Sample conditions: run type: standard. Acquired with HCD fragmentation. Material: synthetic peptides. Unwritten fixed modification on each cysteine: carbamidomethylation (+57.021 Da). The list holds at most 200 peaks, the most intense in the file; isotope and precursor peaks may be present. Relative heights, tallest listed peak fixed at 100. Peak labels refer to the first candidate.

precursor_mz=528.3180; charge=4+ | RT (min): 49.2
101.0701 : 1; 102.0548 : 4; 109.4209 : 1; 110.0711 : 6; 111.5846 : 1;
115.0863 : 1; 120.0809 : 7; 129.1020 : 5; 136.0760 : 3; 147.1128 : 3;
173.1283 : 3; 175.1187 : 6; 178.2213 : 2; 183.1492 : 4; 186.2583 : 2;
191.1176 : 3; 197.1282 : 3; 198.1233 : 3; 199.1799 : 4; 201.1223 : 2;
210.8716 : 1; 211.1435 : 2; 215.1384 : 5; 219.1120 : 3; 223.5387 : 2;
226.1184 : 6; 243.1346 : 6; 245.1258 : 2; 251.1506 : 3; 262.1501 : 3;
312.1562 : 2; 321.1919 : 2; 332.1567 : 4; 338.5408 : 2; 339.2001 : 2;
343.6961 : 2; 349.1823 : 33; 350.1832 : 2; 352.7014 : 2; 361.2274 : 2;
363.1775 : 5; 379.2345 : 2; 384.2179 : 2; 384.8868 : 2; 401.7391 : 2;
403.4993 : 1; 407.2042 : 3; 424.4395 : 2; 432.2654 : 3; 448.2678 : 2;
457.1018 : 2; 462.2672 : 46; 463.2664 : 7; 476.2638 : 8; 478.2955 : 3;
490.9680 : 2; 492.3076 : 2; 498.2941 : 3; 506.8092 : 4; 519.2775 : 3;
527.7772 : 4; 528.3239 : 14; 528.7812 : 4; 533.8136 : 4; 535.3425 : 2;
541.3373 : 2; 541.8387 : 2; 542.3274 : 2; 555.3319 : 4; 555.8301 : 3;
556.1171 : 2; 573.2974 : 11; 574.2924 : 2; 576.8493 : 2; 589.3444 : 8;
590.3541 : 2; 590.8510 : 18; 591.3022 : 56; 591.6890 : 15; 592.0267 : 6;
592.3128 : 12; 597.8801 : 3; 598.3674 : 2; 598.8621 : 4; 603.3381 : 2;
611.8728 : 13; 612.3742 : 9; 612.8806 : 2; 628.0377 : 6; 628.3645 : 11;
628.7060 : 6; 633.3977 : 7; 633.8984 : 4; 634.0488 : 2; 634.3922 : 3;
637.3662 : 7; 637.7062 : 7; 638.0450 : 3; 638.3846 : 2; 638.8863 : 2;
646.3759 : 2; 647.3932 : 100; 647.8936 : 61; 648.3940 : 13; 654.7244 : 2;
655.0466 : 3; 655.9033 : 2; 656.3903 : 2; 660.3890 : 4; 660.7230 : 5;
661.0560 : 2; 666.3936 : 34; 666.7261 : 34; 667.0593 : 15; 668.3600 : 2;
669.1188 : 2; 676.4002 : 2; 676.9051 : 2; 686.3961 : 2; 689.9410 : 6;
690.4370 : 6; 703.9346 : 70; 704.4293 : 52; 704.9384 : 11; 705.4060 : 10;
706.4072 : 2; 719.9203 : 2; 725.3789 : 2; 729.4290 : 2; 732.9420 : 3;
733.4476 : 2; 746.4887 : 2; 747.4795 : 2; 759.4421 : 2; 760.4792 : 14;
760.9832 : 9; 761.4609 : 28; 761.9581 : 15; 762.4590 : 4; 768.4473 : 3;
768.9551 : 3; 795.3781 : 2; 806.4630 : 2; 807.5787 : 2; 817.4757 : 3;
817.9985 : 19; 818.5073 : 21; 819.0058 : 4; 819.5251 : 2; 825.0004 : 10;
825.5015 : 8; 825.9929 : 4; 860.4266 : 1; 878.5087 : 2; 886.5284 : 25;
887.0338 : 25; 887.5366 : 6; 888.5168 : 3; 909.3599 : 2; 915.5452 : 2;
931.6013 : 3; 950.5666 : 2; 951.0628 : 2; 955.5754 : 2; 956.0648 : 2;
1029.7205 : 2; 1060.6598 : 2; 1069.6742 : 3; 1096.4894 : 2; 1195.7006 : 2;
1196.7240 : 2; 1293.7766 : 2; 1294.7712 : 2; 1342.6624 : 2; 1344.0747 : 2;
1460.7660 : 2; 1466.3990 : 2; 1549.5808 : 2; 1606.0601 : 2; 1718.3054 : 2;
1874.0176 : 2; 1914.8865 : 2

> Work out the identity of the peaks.
175.1187 -> y1+ +R, 262.1501 -> y2+ +S, 349.1823 -> y3+ +S, 462.2672 -> y4+ +L, 591.3022 -> y5+ +E, 352.7014 -> y6++ +L, 817.4757 -> y7+ +L, 888.5168 -> y8+ +A, 1195.7006 -> y11+ +PPL, 676.4002 -> y12++ +R, 732.9420 -> y13++ +L, 761.4609 -> y14++ +G, 817.9985 -> y15++ +L, 886.5284 -> y16++ +H, 950.5666 -> y17++ +Q, 634.0488 -> y17+++, 666.3936 -> y18+++ +P, 211.1435 -> b2+ +LP, 339.2001 -> b3+ +Q, 476.2638 -> b4+ +H, 589.3444 -> b5+ +L, 646.3759 -> b6+ +G, 759.4421 -> b7+ +L, 915.5452 -> b8+ +R, 506.8092 -> b9++ +P, 555.3319 -> b10++ +P, 611.8728 -> b11++ +L, 1293.7766 -> b12+ +A, 647.3932 -> b12++, 703.9346 -> b13++ +L, 760.4792 -> b14++ +L, 825.0004 -> b15++ +E, 245.1258 -> y2-NH3+, 332.1567 -> y3-NH3+, 573.2974 -> y5-H2O+, 343.6961 -> y6-H2O++, 321.1919 -> b3-H2O+, 628.3645 -> b6-H2O+, 498.2941 -> b9-NH3++, 638.8863 -> b12-NH3++, 183.1492 -> a2+, 448.2678 -> a4+, 173.1283 -> LS-CO internal, 198.1233 -> PQ-CO internal, 201.1223 -> LS internal, 215.1384 -> LE-CO internal, 226.1184 -> PQ internal, 243.1346 -> LE internal, 251.1506 -> HL internal, 363.1775 -> PQH internal, 379.2345 -> PPLA internal, 101.0701 -> imm Q, 102.0548 -> imm E, 110.0711 -> imm H, 350.1832 -> y3+ isotope, 463.2664 -> y4+ isotope, 555.8301 -> b10++ isotope, 612.3742 -> b11++ isotope, 612.8806 -> b11++ 2nd isotope, 647.8936 -> b12++ isotope, 648.3940 -> b12++ 2nd isotope, 666.7261 -> y18+++ isotope, 667.0593 -> y18+++ 2nd isotope, 676.9051 -> y12++ isotope, 733.4476 -> y13++ isotope, 760.9832 -> b14++ isotope, 761.9581 -> y14++ isotope, 762.4590 -> y14++ 2nd isotope, 818.5073 -> y15++ isotope, 819.0058 -> y15++ 2nd isotope, 825.5015 -> b15++ isotope, 887.0338 -> y16++ isotope, 887.5366 -> y16++ 2nd isotope, 951.0628 -> y17++ isotope, 1294.7712 -> b12+ isotope

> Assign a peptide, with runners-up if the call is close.
LPQHLGLRPPLALLELSSR [99%]

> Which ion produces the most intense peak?
The ion b12++ gives the peak at m/z 647.3932; it corresponds to the first 12 residues (LPQHLGLRPPLA), charge 2+.

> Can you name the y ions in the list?
y1, y2, y3, y4, y5, y6, y7, y8, y11, y12, y13, y14, y15, y16, y17 and y18.

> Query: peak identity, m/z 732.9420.
The peak at m/z 732.9420 is y13++: the last 13 residues (LRPPLALLELSSR), charge 2+.